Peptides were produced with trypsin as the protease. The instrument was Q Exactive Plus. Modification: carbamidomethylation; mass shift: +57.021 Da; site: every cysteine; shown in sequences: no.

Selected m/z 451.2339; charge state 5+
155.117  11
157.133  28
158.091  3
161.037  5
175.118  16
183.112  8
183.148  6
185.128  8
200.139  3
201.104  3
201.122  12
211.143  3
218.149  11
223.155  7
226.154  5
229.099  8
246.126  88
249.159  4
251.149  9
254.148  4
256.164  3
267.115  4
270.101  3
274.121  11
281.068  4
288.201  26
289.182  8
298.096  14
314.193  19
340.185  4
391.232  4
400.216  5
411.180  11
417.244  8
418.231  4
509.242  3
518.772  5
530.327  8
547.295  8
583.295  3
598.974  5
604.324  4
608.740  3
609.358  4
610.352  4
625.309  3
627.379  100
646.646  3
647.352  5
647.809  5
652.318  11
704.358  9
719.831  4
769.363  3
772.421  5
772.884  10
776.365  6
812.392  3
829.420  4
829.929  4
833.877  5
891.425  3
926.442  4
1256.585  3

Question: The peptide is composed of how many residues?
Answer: The peptide has 19 residues.

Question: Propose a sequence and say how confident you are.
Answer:
* LALCHIHLEEYREAVEAAK [almost certain]

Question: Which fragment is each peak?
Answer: 157.133 [a2] | 185.128 [b2] | 200.139 [y2-H2O] | 201.104 [y4-NH3++] | 201.122 [y2-NH3] | 218.149 [y2] | 289.182 [y3] | 400.216 [y4-H2O] | 411.180 [internal LCH] | 418.231 [y4] | 518.772 [y9++] | 583.295 [y10++] | 598.974 [y15+++] | 647.809 [y11++] | 652.318 [y16+++] | 704.358 [y12++] | 772.884 [y13++] | 829.420 [y14++] | 829.929 [y14++ iso1]